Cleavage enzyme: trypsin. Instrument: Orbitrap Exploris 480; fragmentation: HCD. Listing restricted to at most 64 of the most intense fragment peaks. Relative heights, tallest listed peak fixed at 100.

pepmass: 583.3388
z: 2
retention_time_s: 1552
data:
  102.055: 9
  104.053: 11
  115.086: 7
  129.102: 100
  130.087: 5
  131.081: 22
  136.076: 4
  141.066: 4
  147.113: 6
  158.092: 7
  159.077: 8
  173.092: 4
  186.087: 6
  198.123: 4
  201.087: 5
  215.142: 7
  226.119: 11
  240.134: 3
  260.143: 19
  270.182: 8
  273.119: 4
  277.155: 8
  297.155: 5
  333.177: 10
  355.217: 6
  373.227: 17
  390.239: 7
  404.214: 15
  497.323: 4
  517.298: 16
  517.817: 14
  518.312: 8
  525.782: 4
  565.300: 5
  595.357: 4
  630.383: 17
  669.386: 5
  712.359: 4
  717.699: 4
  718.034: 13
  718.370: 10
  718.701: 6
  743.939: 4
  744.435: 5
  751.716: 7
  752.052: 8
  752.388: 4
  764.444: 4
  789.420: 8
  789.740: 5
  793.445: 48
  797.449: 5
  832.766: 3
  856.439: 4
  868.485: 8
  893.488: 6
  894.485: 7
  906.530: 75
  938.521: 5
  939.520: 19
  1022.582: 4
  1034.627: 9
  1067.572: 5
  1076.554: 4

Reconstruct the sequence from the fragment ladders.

The neutral mass is 1164.663 Da for the 2+ precursor at m/z 583.3388.

Start at 19.018 (water plus a proton) and follow the y series from the C-terminus:
y1 147.113: +128.095 = K
y ion 333.177: +186.064 = a gap that may be W, or A + D, or E + G (this step gives no order)
y ion 404.214: +71.037 = A
y ion 517.298: +113.084 = L/I
y ion 630.383: +113.085 = L/I
y ion 793.445: +163.062 = Y
y ion 906.530: +113.085 = L/I
y ion 1034.627: +128.097 = K
Gap between the last y ion and the whole peptide (MH+): 131.04 = M

Start at 1.007 (a proton) and follow the b series from the N-terminus:
b2 260.143: +259.136 = a gap that may be K + M (this step gives no order)
b3 373.227: +113.084 = L/I

What the steps support is MKLYLLA{186.064}K; they leave the rest open. Read L as L or I.

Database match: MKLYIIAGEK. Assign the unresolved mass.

186.064: GE, 186.064 by calculation
Its calculated mass is 1164.658 Da, and the precursor gives 1164.663.

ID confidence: firm, 99%
Peaks accounted for:
* 102.055 = immonium E
* 104.053 = immonium M
* 129.102 = y1-H2O
* 130.087 = y1-NH3
* 136.076 = immonium Y
* 147.113 = y1
* 260.143 = b2
* 277.155 = internal LY
* 333.177 = y3
* 355.217 = b3-H2O
* 373.227 = b3
* 390.239 = internal LYI
* 404.214 = y4
* 517.298 = y5
* 517.817 = y9++
* 630.383 = y6
* 793.445 = y7
* 906.530 = y8
* 1034.627 = y9